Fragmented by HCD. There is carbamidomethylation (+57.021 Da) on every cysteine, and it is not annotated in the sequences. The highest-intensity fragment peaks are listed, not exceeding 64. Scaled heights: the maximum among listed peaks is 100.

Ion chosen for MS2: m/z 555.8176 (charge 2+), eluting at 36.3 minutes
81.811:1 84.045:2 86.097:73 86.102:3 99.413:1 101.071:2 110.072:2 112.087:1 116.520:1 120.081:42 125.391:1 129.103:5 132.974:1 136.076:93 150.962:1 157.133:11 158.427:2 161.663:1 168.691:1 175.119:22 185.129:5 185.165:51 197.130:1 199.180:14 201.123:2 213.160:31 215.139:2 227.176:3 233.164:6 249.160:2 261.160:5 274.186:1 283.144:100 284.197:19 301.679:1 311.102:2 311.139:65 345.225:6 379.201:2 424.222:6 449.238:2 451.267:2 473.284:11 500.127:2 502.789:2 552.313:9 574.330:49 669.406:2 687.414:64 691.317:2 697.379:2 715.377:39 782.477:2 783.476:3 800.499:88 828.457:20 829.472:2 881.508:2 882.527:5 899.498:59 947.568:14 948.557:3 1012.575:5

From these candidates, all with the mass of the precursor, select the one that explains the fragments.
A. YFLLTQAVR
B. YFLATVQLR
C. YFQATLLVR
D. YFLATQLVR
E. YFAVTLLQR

A fits best.

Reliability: confident
Fragment matches:
| m/z | ion |
|---|---|
| 84.045 | imm. Q-NH3 |
| 86.097 | imm. L/I |
| 101.071 | imm. Q |
| 112.087 | imm. R-NH3 |
| 120.081 | imm. F |
| 136.076 | imm. Y |
| 175.119 | y1 |
| 197.130 | internal LT-H2O |
| 199.180 | internal LL-CO |
| 215.139 | internal LT |
| 227.176 | internal LL |
| 233.164 | internal FL-CO |
| 261.160 | internal FL |
| 274.186 | y2 |
| 283.144 | a2 |
| 311.139 | b2 |
| 345.225 | y3 |
| 424.222 | b3 |
| 473.284 | y4 |
| 574.330 | y5 |
| 669.406 | y6-H2O |
| 687.414 | y6 |
| 783.476 | y7-NH3 |
| 800.499 | y7 |
| 947.568 | y8 |